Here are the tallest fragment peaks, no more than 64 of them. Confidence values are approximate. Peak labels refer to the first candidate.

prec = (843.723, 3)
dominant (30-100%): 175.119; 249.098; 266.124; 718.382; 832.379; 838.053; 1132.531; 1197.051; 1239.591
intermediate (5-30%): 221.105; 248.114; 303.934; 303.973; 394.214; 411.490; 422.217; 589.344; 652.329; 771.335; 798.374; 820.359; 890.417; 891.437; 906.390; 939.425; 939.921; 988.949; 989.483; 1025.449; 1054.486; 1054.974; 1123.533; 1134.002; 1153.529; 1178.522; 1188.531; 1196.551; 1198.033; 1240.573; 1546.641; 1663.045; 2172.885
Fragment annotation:
175.119: y1
589.344: y5
718.382: y6
890.417: y8
989.483: y9
1239.591: y11
939.425: y17(2+)
988.949: y18(2+)
1054.486: y19(2+)
1132.531: y21(2+)
1196.551: y22(2+)
266.124: b2
422.217: b4
652.329: b6
1025.449: b10
820.359: b15(2+)
906.390: b17(2+)
1123.533: y21-H2O(2+)
248.114: b2-H2O
249.098: b2-NH3
838.053: parent-NH3(3+)
939.921: y17(2+) isotope
1197.051: y22(2+) isotope
Putative IDs: {"HQGVMVGMGQKDSYVGDEAQSKR, carrying a sodium ion in place of a proton (+21.982 Da) at an undetermined site": 0.90}
Precursor neutral mass: 2528.147 Da

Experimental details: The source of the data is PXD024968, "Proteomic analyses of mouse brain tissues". The material is from Mus musculus. Digestion: trypsin. The measurements used Q Exactive HF as the mass spectrometer and HCD for fragmentation.